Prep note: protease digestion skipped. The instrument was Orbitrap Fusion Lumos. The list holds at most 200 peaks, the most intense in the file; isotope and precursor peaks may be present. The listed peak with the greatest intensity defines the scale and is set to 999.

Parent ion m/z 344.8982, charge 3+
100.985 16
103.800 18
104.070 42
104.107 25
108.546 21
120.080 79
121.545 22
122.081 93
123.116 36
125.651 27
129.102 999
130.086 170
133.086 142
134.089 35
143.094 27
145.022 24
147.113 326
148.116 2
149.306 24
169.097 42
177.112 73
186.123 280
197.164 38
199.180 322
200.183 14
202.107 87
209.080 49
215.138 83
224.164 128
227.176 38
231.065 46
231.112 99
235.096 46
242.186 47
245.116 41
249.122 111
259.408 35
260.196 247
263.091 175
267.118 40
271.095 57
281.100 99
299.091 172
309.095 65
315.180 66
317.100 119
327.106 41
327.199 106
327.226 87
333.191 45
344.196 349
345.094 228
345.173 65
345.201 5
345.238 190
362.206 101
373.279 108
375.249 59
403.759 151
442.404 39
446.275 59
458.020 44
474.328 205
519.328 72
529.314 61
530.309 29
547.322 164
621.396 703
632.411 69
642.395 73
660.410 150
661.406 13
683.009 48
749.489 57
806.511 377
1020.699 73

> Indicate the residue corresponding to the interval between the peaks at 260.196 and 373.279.
The gap equals 113.083 and corresponds to leucine or isoleucine (L/I), which has a residue mass of 113.084.

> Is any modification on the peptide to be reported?
No, none to report.

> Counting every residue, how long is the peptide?
Residue count: 9.

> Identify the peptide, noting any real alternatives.
LIGKFTLLK (prob. 99%)

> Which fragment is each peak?
120.080 → immonium F
129.102 → y1-H2O
130.086 → y1-NH3
147.113 → y1
148.116 → y1 iso1
186.123 → internal-GK
199.180 → a2
200.183 → a2 iso1
215.138 → internal-TL
227.176 → b2
231.112 → internal-FT-H2O
242.186 → y2-H2O
249.122 → internal-FT
260.196 → y2
333.191 → internal-GKF
344.196 → internal-FTL-H2O
345.201 → internal-FTL-H2O iso1
362.206 → internal-FTL
373.279 → y3
375.249 → y6++
403.759 → y7++
446.275 → internal-IGKF
474.328 → y4
621.396 → y5
632.411 → a6
642.395 → b6-H2O
660.410 → b6
749.489 → y6
806.511 → y7

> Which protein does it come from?
Leucine-rich repeat-containing protein 57 (LRRC57, Q8N9N7), residues 57 to 65.

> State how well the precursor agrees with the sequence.
m/z calculated: 344.8987. Resulting error: -1.5 ppm.

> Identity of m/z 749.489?
m/z: 749.489 | Ion: y6 | Description: the last 6 residues (KFTLLK), charge 1+